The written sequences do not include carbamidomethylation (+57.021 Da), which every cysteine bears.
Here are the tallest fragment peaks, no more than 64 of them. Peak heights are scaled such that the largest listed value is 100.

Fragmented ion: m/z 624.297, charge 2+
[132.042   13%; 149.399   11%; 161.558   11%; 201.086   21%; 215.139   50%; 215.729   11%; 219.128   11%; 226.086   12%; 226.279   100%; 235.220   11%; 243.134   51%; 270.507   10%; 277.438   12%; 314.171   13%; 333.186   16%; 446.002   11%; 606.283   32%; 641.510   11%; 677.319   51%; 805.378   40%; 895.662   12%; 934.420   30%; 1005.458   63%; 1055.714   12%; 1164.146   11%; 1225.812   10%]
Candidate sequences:
1. LEAEQASADSAR (0.99)
Elemental formula: C49H82N16O22 | Cleavages seen: 6 of 11 | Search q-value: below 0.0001 | Organism: Chlamydomonas reinhardtii | Observed mass: 1246.579 Da | Residues the ladder does not order: L1-E2, S7-D9, S10-R12
Ion assignments: 333.19 (y3+) | 606.28 (y6+) | 677.32 (y7+) | 805.38 (y8+) | 934.42 (y9+) | 1005.46 (y10+) | 243.13 (b2+) | 314.17 (b3+) | 215.14 (a2+) | 201.09 (int(EA))

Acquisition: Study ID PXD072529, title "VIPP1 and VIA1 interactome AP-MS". Species listed for the study: Synechocystis sp. PCC 6803 and Chlamydomonas reinhardtii. Experimental condition: extract: co-immunoprecipitation eluate, in-gel trypsin digest. The sample was digested using trypsin. Fragmented by HCD.